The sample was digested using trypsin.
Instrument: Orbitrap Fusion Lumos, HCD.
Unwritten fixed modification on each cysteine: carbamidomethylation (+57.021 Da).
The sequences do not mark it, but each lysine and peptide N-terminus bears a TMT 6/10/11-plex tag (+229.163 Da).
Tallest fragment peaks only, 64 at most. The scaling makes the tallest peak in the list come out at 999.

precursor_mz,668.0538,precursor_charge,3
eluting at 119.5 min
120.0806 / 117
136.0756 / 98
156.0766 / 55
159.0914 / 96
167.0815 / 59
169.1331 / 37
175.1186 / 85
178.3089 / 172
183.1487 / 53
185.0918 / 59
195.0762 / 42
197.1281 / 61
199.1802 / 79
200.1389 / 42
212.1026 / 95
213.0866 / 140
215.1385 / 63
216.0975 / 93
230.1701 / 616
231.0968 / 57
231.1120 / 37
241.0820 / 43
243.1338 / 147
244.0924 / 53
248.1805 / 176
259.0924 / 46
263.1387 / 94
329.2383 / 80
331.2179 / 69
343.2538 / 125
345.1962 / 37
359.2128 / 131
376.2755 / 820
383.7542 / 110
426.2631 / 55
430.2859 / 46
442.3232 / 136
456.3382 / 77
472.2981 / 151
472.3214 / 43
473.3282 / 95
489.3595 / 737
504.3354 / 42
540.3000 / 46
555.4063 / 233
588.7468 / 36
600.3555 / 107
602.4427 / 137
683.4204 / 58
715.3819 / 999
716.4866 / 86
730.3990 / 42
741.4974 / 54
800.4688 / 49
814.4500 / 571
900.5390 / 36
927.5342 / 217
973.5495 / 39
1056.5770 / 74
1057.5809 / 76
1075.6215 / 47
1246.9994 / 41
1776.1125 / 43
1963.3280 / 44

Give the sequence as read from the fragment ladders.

The precursor's neutral mass is 2001.140 Da, given m/z 668.0538 and charge 3+.

Start at 19.018 (water plus a proton) and follow the y series from the C-terminus:
y1 376.2755: +357.2577 = K(+229.16)
y2 489.3595: +113.0840 = L/I
y3 602.4427: +113.0832 = L/I
y4 716.4866: +114.0439 = N
y 1075.6215: +359.1349 = unidentified residues
Whole peptide (MH+) minus the last y ion: 926.53 = unidentified residues

b series, reading in from the N-terminus, initial value a proton (1.007):
b1 359.2128: +358.2055 = E with the terminal +229.16
b2 472.2981: +113.0853 = L/I
b3 600.3555: +128.0574 = Q
b4 715.3819: +115.0264 = D
b5 814.4500: +99.0681 = V
b6 927.5342: +113.0842 = L/I
b7 1056.5770: +129.0428 = E

From b 1056.5770, y 716.4866 and the neutral mass: 230.09 = a gap (could be E + T, or M + V, in either order)

Result: ELQDVLE{230.09}NLLK, incomplete where a mass is shown. L stands for leucine or isoleucine, which have the same mass.

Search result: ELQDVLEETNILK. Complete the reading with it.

ET accounts for the 230.09 gap (calc. 230.090).
The peptide's calculated mass is 2001.140 Da.

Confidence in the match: near certain
Identified fragments: 213.0866 = ET-H2O internal, 215.1385 = LE-CO internal, 216.0975 = TN internal, 230.1701 = tag ion, 231.0968 = ET internal, 241.0820 = EE-H2O internal, 243.1338 = LE internal, 244.0924 = QD internal, 259.0924 = EE internal, 331.2179 = a1, 359.2128 = b1, 376.2755 = y1, 472.2981 = b2, 489.3595 = y2, 600.3555 = b3, 602.4427 = y3, 715.3819 = b4, 716.4866 = y4, 814.4500 = b5, 927.5342 = b6, 1056.5770 = b7, 1057.5809 = b7 13C, 1075.6215 = y7